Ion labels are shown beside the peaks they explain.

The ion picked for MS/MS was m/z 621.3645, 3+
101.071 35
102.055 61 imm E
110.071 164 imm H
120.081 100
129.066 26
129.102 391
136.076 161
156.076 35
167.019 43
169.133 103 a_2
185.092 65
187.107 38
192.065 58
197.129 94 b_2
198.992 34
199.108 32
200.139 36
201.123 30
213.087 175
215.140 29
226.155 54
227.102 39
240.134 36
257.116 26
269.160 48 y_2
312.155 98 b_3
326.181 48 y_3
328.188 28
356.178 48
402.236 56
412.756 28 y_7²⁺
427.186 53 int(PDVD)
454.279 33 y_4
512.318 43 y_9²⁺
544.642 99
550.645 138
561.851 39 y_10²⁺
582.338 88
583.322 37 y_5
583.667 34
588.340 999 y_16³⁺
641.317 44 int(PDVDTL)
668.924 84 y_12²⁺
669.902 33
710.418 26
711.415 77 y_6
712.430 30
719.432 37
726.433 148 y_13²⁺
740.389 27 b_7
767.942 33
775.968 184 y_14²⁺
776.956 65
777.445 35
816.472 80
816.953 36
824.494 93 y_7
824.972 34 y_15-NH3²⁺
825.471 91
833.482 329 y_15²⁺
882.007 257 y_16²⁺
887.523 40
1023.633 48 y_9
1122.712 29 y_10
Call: VPDVDTLVAKLKEKGHI
Match confidence: 99%
Mods: none
Error: +2.3 ppm
Source protein: Electron transfer flavoprotein subunit beta (LOC103518880, A0A1S4EMQ4)
Measured neutral mass: 1861.072 Da

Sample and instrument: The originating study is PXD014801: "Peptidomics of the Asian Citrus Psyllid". Origin (species): Diaphorina citri. Peptides extracted with phenol, chloroform/methanol or TCA/acetone methods, separated by centrifugal ultrafiltration, desalted, and analysed by high-resolution LC-MS/MS on an Orbitrap Fusion Lumos. Was there a digestion step? No, the peptides were measured without protease treatment. The instrument used was Orbitrap Fusion Lumos.